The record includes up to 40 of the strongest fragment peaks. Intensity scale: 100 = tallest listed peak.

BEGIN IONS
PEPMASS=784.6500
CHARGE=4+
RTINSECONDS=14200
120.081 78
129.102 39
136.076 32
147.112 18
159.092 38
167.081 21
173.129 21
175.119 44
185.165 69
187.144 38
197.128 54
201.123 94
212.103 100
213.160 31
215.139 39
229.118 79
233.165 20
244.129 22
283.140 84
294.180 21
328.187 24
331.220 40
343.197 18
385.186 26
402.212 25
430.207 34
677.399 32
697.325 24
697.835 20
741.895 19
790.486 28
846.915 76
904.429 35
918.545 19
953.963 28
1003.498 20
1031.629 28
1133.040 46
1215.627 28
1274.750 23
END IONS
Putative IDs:
- ITIPNAFIGSDVVDWLYHNVEGFTDRR picked at isotope +1 - fairly high
Mods: none
Calculated monoisotopic mass: 3133.5621 Da
Cleavages seen: 8 of 26
Protein's organism: Homo sapiens
Neutral mass: 3134.571 Da (M+1 peak)
Fragment ions: 120.081 imm F | 136.076 imm Y | 159.092 imm W | 175.119 y1 | 187.144 a2 | 197.128 b2-H2O | 215.139 b2 | 283.140 int. PNA | 331.220 y2 | 430.207 int. PNAF | 846.915 y13^2 | 904.429 y14^2 | 953.963 y15^2 | 1003.498 y16^2 | 1133.040 y19^2

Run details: organism=Homo sapiens. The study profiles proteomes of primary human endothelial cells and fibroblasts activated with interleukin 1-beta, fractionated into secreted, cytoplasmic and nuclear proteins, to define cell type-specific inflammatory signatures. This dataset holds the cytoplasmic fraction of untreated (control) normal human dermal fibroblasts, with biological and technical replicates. Conditions of this sample: material: primary fibroblasts; treatment: untreated control; extract: cytoplasmic fraction; method: LC-MS/MS data-dependent, Q Exactive, label-free. Proteins were digested with trypsin. The method of fragmentation was HCD.